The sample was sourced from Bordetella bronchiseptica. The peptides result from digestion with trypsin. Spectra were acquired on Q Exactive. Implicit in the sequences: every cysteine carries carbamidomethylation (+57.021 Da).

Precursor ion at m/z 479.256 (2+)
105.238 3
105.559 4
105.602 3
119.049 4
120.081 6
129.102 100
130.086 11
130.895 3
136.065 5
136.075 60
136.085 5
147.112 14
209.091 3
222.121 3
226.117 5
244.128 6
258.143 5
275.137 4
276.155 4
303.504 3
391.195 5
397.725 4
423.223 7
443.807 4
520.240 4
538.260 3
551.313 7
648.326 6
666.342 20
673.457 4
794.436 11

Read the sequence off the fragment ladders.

The precursor at m/z 479.256, charge 2+, has a neutral mass of 956.497 Da.

y ladder (C-terminus first), start = water + proton (19.018):
y1 147.112: +128.094 = K
y2 276.155: +129.043 = E
y3 423.223: +147.068 = F
y4 551.313: +128.090 = K
y5 666.342: +115.029 = D
y6 794.436: +128.094 = K
MH+ exceeds the last y ion by 163.07, corresponding to Y

With a calculated mass of 956.497 Da, YKDKFEK is the matched peptide.

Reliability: 99%
Fragment matches: 129.10 -> y1-H2O | 136.08 -> Y immonium | 666.34 -> y5 | 147.11 -> y1 | 130.09 -> y1-NH3 | 794.44 -> y6 | 551.31 -> y4 | 423.22 -> y3 | 120.08 -> F immonium | 648.33 -> y5-H2O | 244.13 -> int(KD) | 258.14 -> y2-H2O | 391.20 -> int(DKF) | 275.14 -> b2-NH3 | 520.24 -> int(DKFE) | 397.73 -> y6^2 | 276.16 -> y2